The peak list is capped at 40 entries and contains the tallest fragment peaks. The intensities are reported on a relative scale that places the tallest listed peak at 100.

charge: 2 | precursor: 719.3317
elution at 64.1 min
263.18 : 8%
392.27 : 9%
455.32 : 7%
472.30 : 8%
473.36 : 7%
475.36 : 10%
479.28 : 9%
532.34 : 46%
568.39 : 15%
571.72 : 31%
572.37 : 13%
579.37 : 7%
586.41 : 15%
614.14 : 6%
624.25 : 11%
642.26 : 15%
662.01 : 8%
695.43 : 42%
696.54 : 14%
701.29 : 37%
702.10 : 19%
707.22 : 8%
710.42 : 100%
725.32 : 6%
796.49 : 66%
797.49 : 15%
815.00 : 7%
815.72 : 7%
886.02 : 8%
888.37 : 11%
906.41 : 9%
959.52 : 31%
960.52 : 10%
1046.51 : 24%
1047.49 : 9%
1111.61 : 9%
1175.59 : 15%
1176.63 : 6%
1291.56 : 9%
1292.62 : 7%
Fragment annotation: 475.36: y4; 532.34: y5; 695.43: y6; 796.49: y7; 959.52: y8; 1046.51: y9; 1175.59: y10; 263.18: b2; 392.27: b3; 479.28: b4; 642.26: b5; 906.41: b7; 1291.56: b11; 579.37: y10-H2O²⁺; 624.25: b5-H2O; 725.32: b6-H2O; 888.37: b7-H2O; 614.14: a5; 710.42: precursor-H2O²⁺; 696.54: y6 isotope; 797.49: y7 isotope; 960.52: y8 isotope; 1047.49: y9 isotope; 1176.63: y10 isotope; 1292.62: b11 isotope
Best hit: FDESYTYGTQVK
Certainty: 0.99
Could also be: none
PTMs: none
Error: +2.0 ppm
Bonds covered: 8 of 11
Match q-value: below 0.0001
From protein: 28S ribosomal protein S28, mitochondrial (A0A8W8NEB6)
Organism: Magallana gigas
Precursor neutral mass: 1436.649 Da
Order taken from the database: F1-D2, T9-V11

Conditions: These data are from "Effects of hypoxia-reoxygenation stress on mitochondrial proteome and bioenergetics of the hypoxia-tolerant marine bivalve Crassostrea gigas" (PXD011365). The sample analysed here came from Magallana gigas. Experimental condition: material: gill mitochondria; extract: phosphoprotein-enriched mitochondrial proteins. The enzyme used for digestion was trypsin. Fragmentation technique: CID. Expect fragment mass errors of up to 0.5 m/z.